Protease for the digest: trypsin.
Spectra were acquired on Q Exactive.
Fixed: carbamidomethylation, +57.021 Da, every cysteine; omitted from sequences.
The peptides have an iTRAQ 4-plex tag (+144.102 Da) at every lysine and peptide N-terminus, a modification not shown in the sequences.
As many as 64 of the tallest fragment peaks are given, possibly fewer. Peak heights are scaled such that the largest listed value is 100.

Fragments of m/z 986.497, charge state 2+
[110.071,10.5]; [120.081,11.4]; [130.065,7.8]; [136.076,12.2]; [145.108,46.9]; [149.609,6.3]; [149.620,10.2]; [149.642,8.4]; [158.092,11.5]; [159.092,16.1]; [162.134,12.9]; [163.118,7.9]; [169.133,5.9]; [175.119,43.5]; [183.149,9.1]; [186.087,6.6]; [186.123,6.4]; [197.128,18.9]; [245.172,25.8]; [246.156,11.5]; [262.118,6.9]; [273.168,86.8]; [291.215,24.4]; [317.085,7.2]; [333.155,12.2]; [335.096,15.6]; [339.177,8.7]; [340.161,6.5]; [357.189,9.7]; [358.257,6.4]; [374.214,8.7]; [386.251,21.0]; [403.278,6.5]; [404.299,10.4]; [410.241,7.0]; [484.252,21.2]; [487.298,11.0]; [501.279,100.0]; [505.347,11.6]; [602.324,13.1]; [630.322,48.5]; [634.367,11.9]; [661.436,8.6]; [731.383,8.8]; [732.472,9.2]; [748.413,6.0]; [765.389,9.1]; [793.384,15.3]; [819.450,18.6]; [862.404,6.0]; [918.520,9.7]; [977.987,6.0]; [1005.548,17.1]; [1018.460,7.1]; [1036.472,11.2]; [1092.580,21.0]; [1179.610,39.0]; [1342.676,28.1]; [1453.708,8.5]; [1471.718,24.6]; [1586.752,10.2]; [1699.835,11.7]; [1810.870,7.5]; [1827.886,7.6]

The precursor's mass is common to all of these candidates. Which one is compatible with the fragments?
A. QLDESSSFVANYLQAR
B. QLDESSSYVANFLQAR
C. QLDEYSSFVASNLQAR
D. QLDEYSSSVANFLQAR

QLDEYSSSVANFLQAR, option D.

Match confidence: firm
Ions assigned:
- y1, 175.12
- y2, 246.16
- y3, 374.21
- y4, 487.30
- y5, 634.37
- y6, 748.41
- y7, 819.45
- y8, 918.52
- y9, 1005.55
- y10, 1092.58
- y11, 1179.61
- y12, 1342.68
- y13, 1471.72
- y14, 1586.75
- y15, 1699.84
- b1, 273.17
- b2, 386.25
- b3, 501.28
- b4, 630.32
- b5, 793.38
- y1-NH3, 158.09
- y3-NH3, 357.19
- y6-NH3, 731.38
- y13-H2O, 1453.71
- b3-NH3, 484.25
- b6-H2O, 862.40
- b8-H2O, 1036.47
- a1, 245.17
- a2, 358.26
- a4, 602.32
- a5, 765.39
- precursor-NH3++, 977.99
- internal AN, 186.09
- internal NF, 262.12
- internal ANF, 333.16
- imm(F), 120.08
- imm(Y), 136.08
- intact tag, 145.11